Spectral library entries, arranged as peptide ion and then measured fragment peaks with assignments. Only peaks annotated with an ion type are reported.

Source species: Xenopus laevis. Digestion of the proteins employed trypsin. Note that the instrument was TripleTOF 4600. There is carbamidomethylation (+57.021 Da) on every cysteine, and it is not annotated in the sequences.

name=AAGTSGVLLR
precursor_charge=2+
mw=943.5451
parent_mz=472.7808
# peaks
(230.12,2) int AGT
(283.14,4) b4-H2O
(288.20,5) y2
(301.15,4) b4
(364.23,7) y7-H2O++
(370.17,4) b5-H2O
(401.29,18) y3
(500.35,11) y4
(557.38,45) y5
(626.40,4) y6-H2O
(644.41,71) y6
(745.47,18) y7
(784.47,21) y8-H2O
(802.49,100) y8
(855.50,1) y9-H2O
(873.53,7) y9
(944.56,12) precursor
//
Posterior probability: 99%

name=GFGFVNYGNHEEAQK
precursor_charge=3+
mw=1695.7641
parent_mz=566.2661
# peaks
(205.10,19) b2
(346.20,8) y3
(741.34,10) y6
(912.43,23) y8
(1075.49,14) y9
(1171.50,5) y10-H2O
(1189.54,31) y10
(1288.60,5) y11
(1435.66,22) y12
(1474.69,8) y13-H2O
(1492.69,100) y13
//
Posterior probability: 99%